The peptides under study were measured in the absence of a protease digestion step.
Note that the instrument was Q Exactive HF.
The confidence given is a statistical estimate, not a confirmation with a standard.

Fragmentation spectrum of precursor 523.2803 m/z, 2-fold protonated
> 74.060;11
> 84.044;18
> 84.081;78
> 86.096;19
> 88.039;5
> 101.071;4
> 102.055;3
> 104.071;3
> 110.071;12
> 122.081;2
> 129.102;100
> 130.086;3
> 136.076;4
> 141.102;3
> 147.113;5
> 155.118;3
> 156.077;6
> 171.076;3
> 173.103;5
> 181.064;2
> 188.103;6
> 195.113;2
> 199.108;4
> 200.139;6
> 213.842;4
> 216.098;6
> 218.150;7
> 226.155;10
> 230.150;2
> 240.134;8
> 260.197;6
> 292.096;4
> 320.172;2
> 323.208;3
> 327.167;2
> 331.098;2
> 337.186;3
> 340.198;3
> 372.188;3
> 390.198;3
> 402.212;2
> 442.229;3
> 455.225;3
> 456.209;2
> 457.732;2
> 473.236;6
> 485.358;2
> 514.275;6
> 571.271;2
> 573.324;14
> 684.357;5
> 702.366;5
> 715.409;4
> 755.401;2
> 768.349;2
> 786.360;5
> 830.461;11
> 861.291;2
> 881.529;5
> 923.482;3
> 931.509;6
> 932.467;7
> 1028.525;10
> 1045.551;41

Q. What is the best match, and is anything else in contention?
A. NTKEPSEKL
Assignment confidence: almost certain, 99%

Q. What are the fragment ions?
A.
m/z 74.060: immonium T
m/z 84.044: immonium E-H2O
m/z 84.081: immonium K-NH3
m/z 86.096: immonium L/I
m/z 102.055: immonium E
m/z 188.103: a2
m/z 216.098: b2
m/z 260.197: y2
m/z 327.167: b3-NH3
m/z 442.229: internal KEPS
m/z 455.225: b4-H2O
m/z 456.209: b4-NH3
m/z 457.732: b8^2
m/z 473.236: b4
m/z 514.275: prec-H2O^2
m/z 573.324: y5
m/z 684.357: y6-H2O
m/z 702.366: y6
m/z 768.349: b7-H2O
m/z 786.360: b7
m/z 830.461: y7
m/z 931.509: y8
m/z 1045.551: prec

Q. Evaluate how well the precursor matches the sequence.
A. Calculation gives m/z 523.2798, hence an error of +0.9 ppm.

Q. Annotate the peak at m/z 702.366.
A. You are looking at y6 at m/z 702.366, which corresponds to the last 6 residues (EPSEKL), charge 1+.

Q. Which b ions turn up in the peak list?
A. b2, b4, b7 and b8.

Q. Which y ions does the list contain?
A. y2, y5, y6, y7 and y8.